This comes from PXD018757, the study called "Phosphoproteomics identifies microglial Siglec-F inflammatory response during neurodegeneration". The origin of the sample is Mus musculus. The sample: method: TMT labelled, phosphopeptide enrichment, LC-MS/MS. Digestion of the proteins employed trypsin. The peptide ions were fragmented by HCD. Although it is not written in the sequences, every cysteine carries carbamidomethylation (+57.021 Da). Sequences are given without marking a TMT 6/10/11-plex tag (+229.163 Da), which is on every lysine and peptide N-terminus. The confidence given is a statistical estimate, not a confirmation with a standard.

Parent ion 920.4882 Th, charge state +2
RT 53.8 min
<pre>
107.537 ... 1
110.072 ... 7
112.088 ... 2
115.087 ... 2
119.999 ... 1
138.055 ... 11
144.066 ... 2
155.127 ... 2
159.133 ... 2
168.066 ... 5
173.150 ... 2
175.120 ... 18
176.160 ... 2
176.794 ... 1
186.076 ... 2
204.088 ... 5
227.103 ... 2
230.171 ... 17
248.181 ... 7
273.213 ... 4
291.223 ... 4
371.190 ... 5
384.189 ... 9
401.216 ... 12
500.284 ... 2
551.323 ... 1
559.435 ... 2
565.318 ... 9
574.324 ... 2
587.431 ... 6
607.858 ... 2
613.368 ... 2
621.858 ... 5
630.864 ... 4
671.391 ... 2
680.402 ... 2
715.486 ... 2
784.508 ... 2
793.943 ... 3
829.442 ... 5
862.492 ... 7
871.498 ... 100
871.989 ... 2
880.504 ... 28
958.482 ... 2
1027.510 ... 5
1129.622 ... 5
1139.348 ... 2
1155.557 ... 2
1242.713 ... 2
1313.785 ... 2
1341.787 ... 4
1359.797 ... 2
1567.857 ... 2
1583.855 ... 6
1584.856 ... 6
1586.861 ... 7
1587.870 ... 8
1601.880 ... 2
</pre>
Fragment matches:
| m/z | ion |
|---|---|
| 112.09 | imm(R-NH3) |
| 175.12 | y1 |
| 227.10 | int. PE |
| 230.17 | tag ion |
| 384.19 | y3-NH3 |
| 401.22 | y3 |
| 500.28 | y4 |
| 559.44 | a1 |
| 565.32 | b6-H3PO4^2 |
| 587.43 | b1 |
| 613.37 | y5 |
| 621.86 | b7-H3PO4^2 |
| 671.39 | b8-H3PO4^2 |
| 715.49 | b2 |
| 784.51 | b3-H3PO4 |
| 829.44 | y7 |
| 871.50 | parent-H3PO4^2 |
| 958.48 | y8 |
| 1027.51 | y9-H3PO4 |
| 1129.62 | b6-H3PO4 |
| 1155.56 | y10-H3PO4 |
| 1242.71 | b7-H3PO4 |
| 1341.79 | b8-H3PO4 |
Best candidate: KQS[Phospho]ESEIVPER (0.99)
Modifications: phosphorylation on S3; Formula: C70[13C]8H133N18[15N]2O28P; Calculated mass: 1838.9545 Da; Precursor error: +4.0 ppm; Bond coverage: 8 of 10; Protein match: TBC1 domain family member 14 (Tbc1d14, Q8CGA2); Location: 90-100; Taxon: Mus musculus; Measured neutral mass: 1838.962 Da; Residues the ladder does not order: S5-E6, P9-E10